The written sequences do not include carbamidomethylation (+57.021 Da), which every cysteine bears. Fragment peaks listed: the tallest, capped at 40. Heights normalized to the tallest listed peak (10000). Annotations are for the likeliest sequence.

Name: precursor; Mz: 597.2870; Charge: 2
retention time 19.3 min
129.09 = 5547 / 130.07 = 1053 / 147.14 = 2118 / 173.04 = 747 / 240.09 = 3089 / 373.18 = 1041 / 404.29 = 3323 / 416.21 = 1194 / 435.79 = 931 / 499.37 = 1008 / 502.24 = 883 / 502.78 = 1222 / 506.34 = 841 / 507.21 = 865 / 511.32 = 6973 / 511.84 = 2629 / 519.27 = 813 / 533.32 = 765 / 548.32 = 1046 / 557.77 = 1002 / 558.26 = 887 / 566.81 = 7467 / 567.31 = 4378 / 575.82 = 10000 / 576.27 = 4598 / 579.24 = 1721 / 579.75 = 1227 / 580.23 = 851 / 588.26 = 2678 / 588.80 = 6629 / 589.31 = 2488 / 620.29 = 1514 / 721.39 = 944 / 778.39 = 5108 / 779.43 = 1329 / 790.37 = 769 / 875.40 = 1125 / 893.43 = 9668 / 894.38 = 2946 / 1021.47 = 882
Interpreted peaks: {"y1 +K": 147.14, "y4 +SGI": 404.29, "y5 +D": 519.27, "y6 +T": 620.29, "y7 +T": 721.39, "y8 +G": 778.39, "y9 +D": 893.43, "y10 +K": 1021.47, "y10++": 511.32, "b1 +(+43.01)-E": 173.04, "b3 +KD": 416.21, "b7": 790.37, "y1-H2O": 129.09, "y9-H2O": 875.40, "y5-NH3 or y10-H2O++": 502.24, "precursor-H2O++": 588.26, "y8 isotope": 779.43, "y9 isotope": 894.38}
Proposed sequence: (+43.01)-EKDGTTDSGIK - moderate
Observed mass: 1192.559 Da

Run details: This one is from Homo sapiens. Proteolysis: trypsin. Peptides were fragmented with HCD and the spectra were recorded on Orbitrap Fusion Lumos. Low-resolution MS/MS; allow 0.5 m/z on fragment masses.